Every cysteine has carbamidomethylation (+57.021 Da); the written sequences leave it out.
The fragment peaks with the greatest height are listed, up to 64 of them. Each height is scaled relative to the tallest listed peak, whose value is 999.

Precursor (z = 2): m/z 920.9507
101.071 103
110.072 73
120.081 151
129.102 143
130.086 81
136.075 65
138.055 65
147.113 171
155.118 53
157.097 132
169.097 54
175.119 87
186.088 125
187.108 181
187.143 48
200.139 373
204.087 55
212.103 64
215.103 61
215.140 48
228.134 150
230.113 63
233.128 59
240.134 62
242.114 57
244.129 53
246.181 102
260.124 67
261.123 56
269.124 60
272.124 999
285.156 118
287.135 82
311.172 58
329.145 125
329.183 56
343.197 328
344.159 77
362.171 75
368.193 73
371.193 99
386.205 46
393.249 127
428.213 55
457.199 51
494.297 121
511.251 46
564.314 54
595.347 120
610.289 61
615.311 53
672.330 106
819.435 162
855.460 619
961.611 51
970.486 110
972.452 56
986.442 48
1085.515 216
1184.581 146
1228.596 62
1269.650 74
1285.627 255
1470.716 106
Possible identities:
* VGDVGQTVDDPYTTFVK - 99%
Elemental formula: C82H125N19O29
Calculated mass: 1839.8891 Da
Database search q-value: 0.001
Specificity: one end was not made by the enzyme
Order not fixed by the main ion series: V1-G2, P11-Y12
Fragment matches:
- imm(Q), 101.071
- imm(F), 120.081
- a2, 129.102
- y1-NH3, 130.086
- imm(Y), 136.075
- y1, 147.113
- b2, 157.097
- internal-GQ, 186.088
- internal-DV-CO, 187.108
- internal-QT-H2O, 212.103
- internal-DV, 215.103
- internal-QT, 230.113
- internal-PY-CO, 233.128
- a3, 244.129
- y2, 246.181
- internal-PY, 261.123
- internal-GQT-H2O, 269.124
- b3, 272.124
- internal-VGQ, 285.156
- internal-GQT, 287.135
- internal-QTV-H2O, 311.172
- internal-GDVG, 329.145
- internal-QTV, 329.183
- a4, 343.197
- internal-PYT-H2O, 344.159
- internal-PYT, 362.171
- b4, 371.193
- internal-VGQT, 386.205
- y3, 393.249
- b5, 428.213
- y4, 494.297
- y5, 595.347
- internal-PYTTF, 610.289
- y7, 855.460
- y8, 970.486
- b10, 986.442
- y9, 1085.515
- y10, 1184.581
- y11, 1285.627
- y13, 1470.716

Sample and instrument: Organisms in this study: Homo sapiens and Mus musculus. The study profiles the proteome of exosomes and exomeres from cancer cell lines, tissue explants, plasma and other bodily fluids to find pan-exosome markers and cancer-specific exosomal protein biomarkers. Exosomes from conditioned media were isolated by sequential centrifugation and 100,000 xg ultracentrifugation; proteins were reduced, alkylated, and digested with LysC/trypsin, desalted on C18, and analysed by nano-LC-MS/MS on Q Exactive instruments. Recorded for this sample: strain: Pan02 (pancreatic cancer cell line); material: exosomes from cell culture supernatant; extract: sequential ultracentrifugation, tryptic digest. Peptides were produced with trypsin as the protease. How were the ions fragmented? By HCD.